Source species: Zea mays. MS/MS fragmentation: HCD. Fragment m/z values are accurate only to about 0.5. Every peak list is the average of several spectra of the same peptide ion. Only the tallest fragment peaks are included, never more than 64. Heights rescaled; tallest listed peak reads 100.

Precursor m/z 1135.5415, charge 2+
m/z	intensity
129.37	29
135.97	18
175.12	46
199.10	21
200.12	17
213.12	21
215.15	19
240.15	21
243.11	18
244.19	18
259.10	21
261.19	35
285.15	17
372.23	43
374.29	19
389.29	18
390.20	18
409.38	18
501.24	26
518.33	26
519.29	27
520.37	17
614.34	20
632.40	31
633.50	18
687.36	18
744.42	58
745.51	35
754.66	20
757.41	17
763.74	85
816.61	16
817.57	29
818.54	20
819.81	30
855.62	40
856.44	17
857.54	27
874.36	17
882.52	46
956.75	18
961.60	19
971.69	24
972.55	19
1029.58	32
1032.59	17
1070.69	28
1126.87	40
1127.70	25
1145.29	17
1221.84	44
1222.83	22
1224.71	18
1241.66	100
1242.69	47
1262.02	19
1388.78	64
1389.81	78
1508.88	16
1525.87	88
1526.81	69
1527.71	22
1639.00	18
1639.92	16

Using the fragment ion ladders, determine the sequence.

The neutral mass calculated from the precursor m/z 1135.5415 and charge 2+ is 2269.068 Da.

y series (read from the C-terminus; start 19.018, water plus a proton):
y1 175.12: +156.10 = R
y3 389.29: +214.17 = maybe D + V, or L/I + T; order not shown
y4 518.33: +129.04 = E
y6 744.42: +226.09 = maybe E + P, or L/I + L/I; order not shown
y7 857.54: +113.12 = L/I
y8 971.69: +114.15 = N
y9 1070.69: +99.00 = V
y11 1241.66: +170.97 = maybe G + N; order not shown
y12 1388.78: +147.12 = F
y13 1525.87: +137.09 = H
y14 1639.00: +113.13 = L/I
Interval from the last y ion to the full peptide (MH+): 631.08 = a gap, not read here

b ladder, read from the N-terminal end, beginning with a proton (1.007):
b2 259.10: +258.09 = maybe E + E
b3 390.20: +131.10 = M
b4 519.29: +129.09 = E
b5 632.40: +113.11 = L/I
b7 882.52: +250.12 = maybe C + F, or C + M(+15.99), or H + L/I, or S + Y; order not shown
b8 1029.58: +147.06 = F

Sequence with mass gaps: {258.09}MELLHF{170.97}VNL{226.09}E{214.17}R. L = Leu or Ile.

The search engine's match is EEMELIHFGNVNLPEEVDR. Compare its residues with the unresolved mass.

EE accounts for the 258.09 gap (calc. 258.085).
GN accounts for the 170.97 gap (calc. 171.064).
PE accounts for the 226.09 gap (calc. 226.095).
VD accounts for the 214.17 gap (calc. 214.095).
Whole peptide: calculated 2269.068 Da, measured 2269.068.

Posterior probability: 99%
Peak assignments: 175.12 y1, 259.10 b2, 372.23 b3-H2O, 389.29 y3, 390.20 b3, 501.24 b4-H2O, 518.33 y4, 519.29 b4, 614.34 b5-H2O, 632.40 b5, 744.42 y6, 754.66 y13-H2O^2, 763.74 y13^2, 857.54 y7, 882.52 b7, 971.69 y8, 1029.58 b8, 1070.69 y9, 1126.87 precursor-H2O^2, 1224.71 y11-NH3, 1241.66 y11, 1242.69 y11 13C, 1388.78 y12, 1508.88 b13-H2O or y13-NH3, 1525.87 y13, 1639.00 y14, 1639.92 y14 13C